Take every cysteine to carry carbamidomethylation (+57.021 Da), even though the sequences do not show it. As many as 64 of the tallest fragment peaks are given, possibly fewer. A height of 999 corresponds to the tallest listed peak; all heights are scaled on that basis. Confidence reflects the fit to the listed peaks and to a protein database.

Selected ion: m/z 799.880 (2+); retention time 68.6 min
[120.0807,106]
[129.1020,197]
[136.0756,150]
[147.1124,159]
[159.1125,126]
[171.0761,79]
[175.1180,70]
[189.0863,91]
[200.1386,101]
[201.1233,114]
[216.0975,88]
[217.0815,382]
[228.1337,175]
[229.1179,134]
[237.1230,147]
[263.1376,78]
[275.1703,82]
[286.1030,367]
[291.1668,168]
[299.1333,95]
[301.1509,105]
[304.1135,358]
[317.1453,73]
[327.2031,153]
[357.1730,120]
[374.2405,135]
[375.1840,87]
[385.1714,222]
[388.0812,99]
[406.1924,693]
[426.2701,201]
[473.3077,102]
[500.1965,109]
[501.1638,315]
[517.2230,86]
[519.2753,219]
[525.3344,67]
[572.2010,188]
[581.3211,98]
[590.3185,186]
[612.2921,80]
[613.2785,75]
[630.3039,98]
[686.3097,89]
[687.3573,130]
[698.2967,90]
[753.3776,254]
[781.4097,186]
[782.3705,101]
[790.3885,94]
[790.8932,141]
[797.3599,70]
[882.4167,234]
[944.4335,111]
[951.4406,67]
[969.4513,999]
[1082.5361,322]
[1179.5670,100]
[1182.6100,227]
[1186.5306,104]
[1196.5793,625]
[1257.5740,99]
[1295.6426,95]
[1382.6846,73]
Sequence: EVIANQFVADSDYK, probability 90%
Modifications: none; Formula: C71H107N17O25; Calculated mass: 1597.7624 Da; Explained intensity: 12%; Bond coverage: 7 of 13; From protein: Trigger factor (tig, A0A414ZV32); Observed mass: 1597.745 Da; Order not shown by the fragments: E1-V2, N5-Q6, A9-Y13
Peaks accounted for: 120.0807 -> imm(F), 129.1020 -> y1-H2O, 136.0756 -> imm(Y), 147.1124 -> y1, 201.1233 -> a2, 229.1179 -> b2, 698.2967 -> y6, 797.3599 -> y7, 944.4335 -> y8, 1186.5306 -> y10, 1257.5740 -> y11

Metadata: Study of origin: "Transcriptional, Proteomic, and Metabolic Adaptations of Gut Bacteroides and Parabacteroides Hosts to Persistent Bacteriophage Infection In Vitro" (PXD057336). The proteins were cleaved with trypsin. Run on Orbitrap Exploris 480, fragmented with HCD.